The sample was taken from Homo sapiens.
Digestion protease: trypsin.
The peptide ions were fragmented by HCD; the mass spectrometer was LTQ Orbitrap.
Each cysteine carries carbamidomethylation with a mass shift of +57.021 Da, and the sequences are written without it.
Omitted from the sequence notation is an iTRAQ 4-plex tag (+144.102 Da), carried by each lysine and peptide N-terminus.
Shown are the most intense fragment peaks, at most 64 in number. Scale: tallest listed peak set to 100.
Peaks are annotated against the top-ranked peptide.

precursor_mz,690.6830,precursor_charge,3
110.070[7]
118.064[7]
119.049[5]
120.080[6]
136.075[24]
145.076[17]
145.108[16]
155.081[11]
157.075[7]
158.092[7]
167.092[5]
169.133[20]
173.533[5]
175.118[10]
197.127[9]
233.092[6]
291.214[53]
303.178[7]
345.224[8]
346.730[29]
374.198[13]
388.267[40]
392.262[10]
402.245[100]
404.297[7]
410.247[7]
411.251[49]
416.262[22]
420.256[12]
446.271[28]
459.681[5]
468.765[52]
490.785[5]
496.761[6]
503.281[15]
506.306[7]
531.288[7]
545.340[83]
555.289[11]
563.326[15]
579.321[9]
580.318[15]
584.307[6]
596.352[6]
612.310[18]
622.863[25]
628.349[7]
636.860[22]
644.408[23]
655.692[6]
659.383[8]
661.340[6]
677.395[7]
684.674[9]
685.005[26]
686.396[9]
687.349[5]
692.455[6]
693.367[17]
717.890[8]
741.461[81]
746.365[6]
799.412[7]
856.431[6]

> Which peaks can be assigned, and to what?
136.08 = imm. Y | 145.11 = whole tag | 291.21 = y1 | 303.18 = b2 | 346.73 = y3^2 | 388.27 = a3 | 402.25 = y2-H2O | 411.25 = y4^2 | 416.26 = b3 | 420.26 = y2 | 468.77 = y5^2 | 531.29 = EKE internal | 579.32 = b4 | 684.67 = parent-H2O^3 | 685.01 = parent-NH3^3 | 692.46 = y3 | 693.37 = b5 | 746.37 = y9^2 | 856.43 = b6

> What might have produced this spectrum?
TGLYNYYDDEKEK, probability 0.99

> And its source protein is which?
Serpin H1 (SERPINH1, P50454), residues 240 to 252.

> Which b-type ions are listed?
b2, b3, b4, b5 and b6.

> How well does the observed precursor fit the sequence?
The expected m/z is 690.6846, making the error -2.3 ppm.